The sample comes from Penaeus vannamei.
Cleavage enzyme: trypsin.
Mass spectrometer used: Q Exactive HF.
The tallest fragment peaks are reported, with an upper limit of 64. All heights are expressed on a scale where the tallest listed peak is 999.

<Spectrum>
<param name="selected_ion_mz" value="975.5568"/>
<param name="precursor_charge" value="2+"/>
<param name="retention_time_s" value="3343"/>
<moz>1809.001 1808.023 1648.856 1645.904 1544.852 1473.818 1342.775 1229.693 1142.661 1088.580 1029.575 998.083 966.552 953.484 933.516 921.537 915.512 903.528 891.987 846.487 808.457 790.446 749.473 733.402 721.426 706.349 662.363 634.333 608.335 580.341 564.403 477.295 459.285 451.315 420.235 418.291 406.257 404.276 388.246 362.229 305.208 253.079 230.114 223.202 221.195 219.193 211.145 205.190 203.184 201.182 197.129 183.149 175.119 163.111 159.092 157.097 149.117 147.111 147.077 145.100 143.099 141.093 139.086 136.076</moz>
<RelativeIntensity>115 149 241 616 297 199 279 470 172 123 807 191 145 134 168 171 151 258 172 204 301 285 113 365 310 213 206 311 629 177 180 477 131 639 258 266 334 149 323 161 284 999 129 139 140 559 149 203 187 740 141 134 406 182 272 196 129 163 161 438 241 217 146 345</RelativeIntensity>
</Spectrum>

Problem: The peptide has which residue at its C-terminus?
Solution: Arginine (R).

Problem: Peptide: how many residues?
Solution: Its length is 15 residues.

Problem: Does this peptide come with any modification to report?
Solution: Yes; an iTRAQ 8-plex tag on the N-terminus.

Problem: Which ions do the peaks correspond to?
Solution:
mz,ion
175.119,y(1)
406.257,b(1)
459.285,b(2)-H2O
477.295,b(2)
580.341,a(3)
608.335,b(3)
706.349,y(6)
721.426,b(4)
790.446,b(5)-H2O
808.457,b(5)
903.528,b(6)-H2O
921.537,b(6)
966.552,precursor-H2O²⁺
1029.575,y(9)
1142.661,y(10)
1229.693,y(11)
1342.775,y(12)
1473.818,y(13)
1544.852,y(14)

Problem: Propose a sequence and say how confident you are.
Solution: [+304.2054]-TAMISIPLLGPTFER - firm

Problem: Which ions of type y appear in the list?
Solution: y1, y6, y9, y10, y11, y12, y13 and y14.

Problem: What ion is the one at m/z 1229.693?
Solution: That's y(11) at m/z 1229.693, in other words the last 11 residues (SIPLLGPTFER), charge 1+.